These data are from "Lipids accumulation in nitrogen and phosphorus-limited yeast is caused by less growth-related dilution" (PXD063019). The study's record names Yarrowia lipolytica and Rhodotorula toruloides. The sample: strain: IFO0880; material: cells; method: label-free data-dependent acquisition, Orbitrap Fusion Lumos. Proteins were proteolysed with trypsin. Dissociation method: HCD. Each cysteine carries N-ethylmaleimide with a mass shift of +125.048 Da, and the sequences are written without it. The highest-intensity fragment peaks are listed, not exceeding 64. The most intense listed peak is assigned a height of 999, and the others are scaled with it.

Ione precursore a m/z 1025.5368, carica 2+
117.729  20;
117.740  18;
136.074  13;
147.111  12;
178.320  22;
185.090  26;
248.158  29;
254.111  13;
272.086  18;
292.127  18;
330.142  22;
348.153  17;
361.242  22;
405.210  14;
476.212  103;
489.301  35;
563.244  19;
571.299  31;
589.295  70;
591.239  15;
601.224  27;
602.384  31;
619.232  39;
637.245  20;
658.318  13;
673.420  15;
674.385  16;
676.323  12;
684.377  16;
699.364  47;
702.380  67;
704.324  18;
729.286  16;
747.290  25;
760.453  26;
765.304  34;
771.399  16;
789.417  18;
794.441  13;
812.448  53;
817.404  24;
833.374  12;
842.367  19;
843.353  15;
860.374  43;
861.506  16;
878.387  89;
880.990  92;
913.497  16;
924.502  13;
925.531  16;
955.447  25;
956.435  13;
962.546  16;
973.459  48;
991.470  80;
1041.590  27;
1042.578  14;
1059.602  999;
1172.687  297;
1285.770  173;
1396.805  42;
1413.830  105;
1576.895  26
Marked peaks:
ion	m/z
Y immonium	136.074
y1	147.111
internal SP	185.090
y2	248.158
b3-H2O	272.086
internal YQ	292.127
internal PSY-H2O	330.142
internal PSY	348.153
y3	361.242
internal YQL	405.210
internal PSYQ	476.212
y4	489.301
internal PSYQL	589.295
y5	602.384
b6-H2O	619.232
b6	637.245
y6	673.420
internal PSYQLL	702.380
b7-H2O	747.290
y7	760.453
b7	765.304
b8-H2O	860.374
y8	861.506
b8	878.387
y16++	880.990
y17++	924.502
y9	962.546
b9-H2O	973.459
b9	991.470
y10-H2O	1041.590
y10-NH3	1042.578
y10	1059.602
y11	1172.687
y12	1285.770
y13-NH3	1396.805
y13	1413.830
y14	1576.895
First choice: DSSPSYQLLPTTSALQITK
Confidence: very strong, 99%
Modifications: none
Theoretical neutral mass: 2049.0630 Da
Explained intensity: 83%
Cleavages seen: 16 of 18